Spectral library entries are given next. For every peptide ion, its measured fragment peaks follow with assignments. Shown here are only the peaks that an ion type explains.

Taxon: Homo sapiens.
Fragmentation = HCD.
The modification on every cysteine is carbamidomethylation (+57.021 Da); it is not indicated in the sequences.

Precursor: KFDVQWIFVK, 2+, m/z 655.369
101.071 4 imm(Q)
101.108 7 a1
120.081 49 imm(F)
129.102 100 y1-H2O
130.086 17 y1-NH3
147.113 42 y1
159.092 9 imm(W)
228.171 4 y2-H2O
246.181 18 y2
276.170 7 b2
343.162 8 internal DVQ
391.197 7 b3
393.249 21 y3
428.231 5 internal QWI
447.241 2 internal WIF
506.336 9 y4
529.242 8 internal DVQW
601.300 4 b5-NH3
618.324 7 b5
646.856 5 parent-NH3 2+
647.357 5 parent-NH3 2+ isotope
692.416 9 y5
787.382 5 b6-NH3
804.403 16 b6
820.471 10 y6
917.488 16 b7
919.534 10 y7
1034.565 21 y8
1064.561 12 b8
1163.625 4 b9
1181.633 19 y9
Estimated confidence: almost certain, 99%

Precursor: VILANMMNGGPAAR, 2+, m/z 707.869
157.133 3 internal LA-CO
175.119 26 y1
185.129 5 internal LA
185.165 80 a2
186.087 4 internal AN
195.149 2 b2-H2O
199.182 3 internal IL-CO
213.160 85 b2
227.177 4 internal IL
246.091 3 internal NM
246.156 15 y2
298.214 3 internal ILA
299.172 12 internal LAN
326.244 48 b3
369.287 4 a4
397.283 14 b4
414.247 28 y4
430.215 5 internal LANM
471.269 27 y5
494.298 20 b5-NH3
511.325 6 b5
528.290 42 y6
625.334 7 b6-NH3
642.333 81 y7
773.374 100 y8
904.412 47 y9
1018.455 80 y10
1089.487 50 y11
1202.581 38 y12
Estimated confidence: almost certain, 99%

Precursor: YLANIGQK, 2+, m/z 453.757
129.103 8 y1-H2O
130.086 1 y1-NH3
136.076 83 imm(Y)
147.113 4 y1
158.092 1 internal AN-CO
186.088 6 internal AN
249.160 65 a2
257.161 1 y2-H2O
258.145 4 y2-NH3
275.173 3 y2
277.155 11 b2
299.172 7 internal LAN
315.165 1 y3-NH3
332.193 18 y3
348.192 2 b3
445.279 9 y4
559.322 13 y5
613.331 5 y6-NH3
630.358 100 y6
743.442 23 y7
Estimated confidence: almost certain, 99%

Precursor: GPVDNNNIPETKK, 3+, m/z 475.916
127.087 17 a2
129.103 7 y1-H2O
130.086 2 y1-NH3
147.113 3 y1
155.082 17 b2
199.108 1 internal PE-CO
212.139 2 internal TK-H2O
226.155 4 a3
227.103 3 internal PE
229.093 2 internal NN
230.078 1 internal DN
230.150 8 internal TK
254.150 6 b3
275.208 2 y2
301.679 4 y5 2+
312.156 1 internal PVD
328.151 4 internal PET
343.137 2 internal NNN
358.244 1 y3-H2O
369.178 4 b4
376.256 9 y3
456.246 9 internal PETK
458.161 2 internal DNNN
483.220 2 b5
505.300 3 y4
529.287 2 y9 2+
579.253 1 b6-H2O
580.239 4 b6-NH3
584.341 6 y5-H2O
586.799 4 y10 2+
597.264 4 b6
602.352 100 y5
636.336 7 y11 2+
654.286 2 internal PVDNNN
693.299 3 b7-H2O
694.281 22 b7-NH3
711.307 17 b7
715.436 3 y6
807.362 2 b8-NH3
829.476 1 y7
Estimated confidence: almost certain, 99%